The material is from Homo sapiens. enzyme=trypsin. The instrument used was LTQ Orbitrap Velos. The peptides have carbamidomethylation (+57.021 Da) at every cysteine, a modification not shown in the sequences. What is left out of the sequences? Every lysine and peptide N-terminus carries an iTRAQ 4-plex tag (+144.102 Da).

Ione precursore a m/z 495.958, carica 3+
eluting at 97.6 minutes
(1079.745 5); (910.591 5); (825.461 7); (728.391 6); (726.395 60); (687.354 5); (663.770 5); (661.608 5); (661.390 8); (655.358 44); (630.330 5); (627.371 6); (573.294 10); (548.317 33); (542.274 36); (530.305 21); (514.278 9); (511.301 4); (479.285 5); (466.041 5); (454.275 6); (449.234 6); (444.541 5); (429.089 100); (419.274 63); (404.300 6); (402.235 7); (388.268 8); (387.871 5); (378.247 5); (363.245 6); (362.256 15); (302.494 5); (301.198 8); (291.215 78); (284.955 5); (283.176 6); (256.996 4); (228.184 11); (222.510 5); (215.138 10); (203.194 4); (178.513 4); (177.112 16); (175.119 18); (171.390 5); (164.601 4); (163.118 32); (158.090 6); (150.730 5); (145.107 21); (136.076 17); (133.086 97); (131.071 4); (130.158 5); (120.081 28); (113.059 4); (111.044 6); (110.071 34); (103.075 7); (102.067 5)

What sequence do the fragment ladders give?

Precursor at m/z 495.958 and 3+, hence neutral mass 1484.852 Da.

Starting from water plus a proton (19.018), the y series reads from the C-terminus:
y1 291.215: +272.197 = K(+144.10)
y2 362.256: +71.041 = A
y3 419.274: +57.018 = G
y4 548.317: +129.043 = E
Gap between the last y ion and the whole peptide (MH+): 937.54 = an unassigned stretch

Series: b; read from: N-terminus; start: a proton (1.007):
b(n) 542.274: +541.267 = an unassigned stretch
b(n) 655.358: +113.084 = L/I
b(n) 726.395: +71.037 = A
b(n) 825.461: +99.066 = V

Joining the ladders at b 825.461 and y 548.317: 113.09 = L/I

So far the sequence reads [541.267 Da]LAVLEGAK, with masses in place of the unread parts. L is written for L/I.

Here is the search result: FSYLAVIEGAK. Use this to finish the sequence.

[iTRAQ4plex]-FSY accounts for the 541.267 gap (calc. 541.266).
Total: 1484.848 Da calculated, 1484.852 Da from the precursor.

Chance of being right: 0.99
Ions assigned:
120.081 → immonium F
136.076 → immonium Y
291.215 → y1
362.256 → y2
419.274 → y3
514.278 → a3
530.305 → y4-H2O
542.274 → b3
548.317 → y4
655.358 → b4
726.395 → b5
825.461 → b6